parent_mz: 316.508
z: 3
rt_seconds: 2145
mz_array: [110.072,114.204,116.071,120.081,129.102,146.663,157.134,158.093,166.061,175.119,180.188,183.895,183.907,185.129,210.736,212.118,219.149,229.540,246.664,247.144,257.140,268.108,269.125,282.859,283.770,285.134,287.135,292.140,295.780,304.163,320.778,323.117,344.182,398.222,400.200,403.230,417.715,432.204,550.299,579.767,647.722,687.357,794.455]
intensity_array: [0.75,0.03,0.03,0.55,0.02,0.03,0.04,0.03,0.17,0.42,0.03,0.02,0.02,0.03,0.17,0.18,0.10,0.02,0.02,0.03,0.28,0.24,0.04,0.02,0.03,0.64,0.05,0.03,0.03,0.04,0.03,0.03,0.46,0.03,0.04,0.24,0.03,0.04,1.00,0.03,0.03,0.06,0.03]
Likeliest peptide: LFHFVER [0.99]
Chemical formula: C46H66N12O10; Calculated mass: 946.5025 Da; Protein: Junctional cadherin 5-associated protein (JCAD, Q9P266); Position in protein: 1216-1222; Measured neutral mass: 946.502 Da; Residues whose order the peaks leave open: none
Identified fragments:
550.30  y4
110.07  Imm-H
285.13  int FH
120.08  Imm-F
344.18  y5++
175.12  y1
257.14  int FH-CO
403.23  y3
219.15  int FV-CO
687.36  y5
287.14  y2-NH3
304.16  y2
432.20  int FHF
247.14  int FV
398.22  b3
158.09  y1-NH3
417.72  y6++

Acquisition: organism=Homo sapiens. Sample conditions: material: brain microvessels; extract: tryptic peptides (FASP). Proteins were cut into peptides with trypsin. MS instrument: Q Exactive HF | fragmentation: HCD.